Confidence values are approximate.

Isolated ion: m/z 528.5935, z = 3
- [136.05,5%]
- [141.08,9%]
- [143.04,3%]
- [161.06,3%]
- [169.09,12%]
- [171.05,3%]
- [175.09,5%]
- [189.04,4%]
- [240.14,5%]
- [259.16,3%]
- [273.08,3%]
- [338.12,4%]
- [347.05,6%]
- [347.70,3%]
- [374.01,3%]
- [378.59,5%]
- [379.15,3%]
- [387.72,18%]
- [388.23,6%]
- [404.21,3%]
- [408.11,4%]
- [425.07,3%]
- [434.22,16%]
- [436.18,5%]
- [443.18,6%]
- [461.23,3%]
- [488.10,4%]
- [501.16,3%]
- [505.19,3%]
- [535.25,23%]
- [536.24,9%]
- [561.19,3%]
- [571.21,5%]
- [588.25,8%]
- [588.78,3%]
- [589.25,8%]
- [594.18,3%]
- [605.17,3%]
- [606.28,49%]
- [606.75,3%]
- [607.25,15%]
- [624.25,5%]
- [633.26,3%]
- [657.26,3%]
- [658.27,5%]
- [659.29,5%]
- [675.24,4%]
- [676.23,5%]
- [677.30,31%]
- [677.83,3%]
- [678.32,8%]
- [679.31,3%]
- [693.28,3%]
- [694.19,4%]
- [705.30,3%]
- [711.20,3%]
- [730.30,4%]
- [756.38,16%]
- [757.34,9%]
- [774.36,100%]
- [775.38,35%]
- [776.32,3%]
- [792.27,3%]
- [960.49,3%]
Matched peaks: y8 = 774.36; y6 = 606.28; y8 isotope = 775.38; y7 = 677.30; y5 = 535.25; y8 2+ = 387.72; y8-H2O = 756.38; y4 = 434.22; y5 isotope = 536.24; y8-H2O isotope = 757.34; y6-NH3 = 589.25; y6-H2O = 588.25; b4 = 347.05; b5-H2O = 443.18; b6 = 624.25; immonium Y = 136.05; y1 = 175.09; b2 = 189.04; b7-NH3 = 694.19; b2-H2O = 171.05; b8-H2O = 792.27; b7 = 711.20; y10 = 960.49; a2 = 161.06; b15 2+ = 705.30; b5 = 461.23; b7-H2O = 693.28
Best match: STTGNYSVPAATGTTR
Chance of being right: 99%
Modifications: none
Chemical formula: C65H106N20O26
Calculated monoisotopic mass: 1582.7587 Da
Precursor mass error: -0.0 ppm
Share of listed intensity explained: 70%
Source protein: Carboxysome assembly protein CcmM (Tery_3849, Q10XY3)
Protein positions: 320-335
Protein's organism: Trichodesmium erythraeum
Observed mass: 1582.759 Da
Residues the ladder does not order: S1-T2, T3-G4, G13-T15

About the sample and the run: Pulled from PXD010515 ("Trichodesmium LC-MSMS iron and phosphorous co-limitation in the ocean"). Species: Trichodesmium erythraeum IMS101. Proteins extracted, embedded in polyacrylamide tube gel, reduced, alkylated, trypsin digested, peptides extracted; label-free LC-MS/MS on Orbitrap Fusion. Sample details: strain: IMS101. The digest was prepared with trypsin. Measured on Orbitrap Fusion. Fragment m/z values are accurate only to about 0.5.